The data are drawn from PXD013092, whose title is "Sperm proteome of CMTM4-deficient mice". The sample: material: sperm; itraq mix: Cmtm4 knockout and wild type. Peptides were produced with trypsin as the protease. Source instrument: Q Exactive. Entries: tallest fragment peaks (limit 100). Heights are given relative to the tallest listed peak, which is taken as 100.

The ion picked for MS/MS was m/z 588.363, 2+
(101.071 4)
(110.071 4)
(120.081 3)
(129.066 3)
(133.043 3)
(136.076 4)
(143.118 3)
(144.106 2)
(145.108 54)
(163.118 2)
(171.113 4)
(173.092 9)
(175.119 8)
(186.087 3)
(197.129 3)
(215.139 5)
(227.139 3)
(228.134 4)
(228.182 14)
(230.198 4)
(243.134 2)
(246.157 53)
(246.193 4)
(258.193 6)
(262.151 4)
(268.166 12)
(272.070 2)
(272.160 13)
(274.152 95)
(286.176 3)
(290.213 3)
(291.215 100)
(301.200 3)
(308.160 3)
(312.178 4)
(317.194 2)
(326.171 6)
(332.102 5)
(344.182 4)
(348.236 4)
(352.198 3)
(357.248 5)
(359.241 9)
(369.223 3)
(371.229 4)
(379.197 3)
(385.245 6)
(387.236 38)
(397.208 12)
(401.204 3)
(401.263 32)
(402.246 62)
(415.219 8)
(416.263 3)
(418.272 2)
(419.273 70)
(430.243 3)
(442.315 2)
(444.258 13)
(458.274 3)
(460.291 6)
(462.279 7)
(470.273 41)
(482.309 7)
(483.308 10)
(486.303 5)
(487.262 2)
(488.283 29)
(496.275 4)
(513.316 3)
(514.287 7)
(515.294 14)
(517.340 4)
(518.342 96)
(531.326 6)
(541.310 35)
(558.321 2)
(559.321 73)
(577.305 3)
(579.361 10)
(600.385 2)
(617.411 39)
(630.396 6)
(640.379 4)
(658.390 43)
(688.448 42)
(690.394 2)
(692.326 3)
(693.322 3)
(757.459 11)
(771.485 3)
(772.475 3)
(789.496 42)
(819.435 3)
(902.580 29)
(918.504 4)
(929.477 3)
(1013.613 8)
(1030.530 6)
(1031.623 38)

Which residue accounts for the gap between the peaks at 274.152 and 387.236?
The spacing comes out at 113.084. That corresponds to leucine or isoleucine (L/I), residue mass 113.084.

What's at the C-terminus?
Lysine (K).

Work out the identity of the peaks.
101.071 imm(Q), 143.118 internal AV-28, 145.108 intact tag, 171.113 internal AV, 173.092 internal TA, 197.129 internal LT-18, 215.139 internal LT, 228.134 internal VQ, 246.157 a1, 268.166 internal LTA-18, 272.160 internal TAV, 274.152 b1, 286.176 internal LTA, 291.215 y1, 359.241 a2, 369.223 b2-18, 371.229 internal TAVV, 385.245 internal LTAV, 387.236 b2, 401.263 y2-18, 402.246 y2-17, 419.273 y2, 460.291 a3, 470.273 b3-18, 488.283 b3, 518.342 y3, 531.326 a4, 541.310 b4-18, 559.321 b4, 579.361 parent-18^2, 600.385 y4-17, 617.411 y4, 630.396 a5, 640.379 b5-18, 658.390 b5, 688.448 y5, 757.459 b6, 771.485 y6-18, 772.475 y6-17, 789.496 y6, 902.580 y7

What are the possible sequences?
(itraq4)-ELTAVVQK(itraq4)
Estimated confidence: high

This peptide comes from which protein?
Small ribosomal subunit protein uS3 (Rps3, P62908), residues 68 to 75.

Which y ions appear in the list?
y1, y2, y3, y4, y5, y6 and y7.

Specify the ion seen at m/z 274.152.
m/z 274.152 is identified as b1, representing the first residue (E), charge 1+.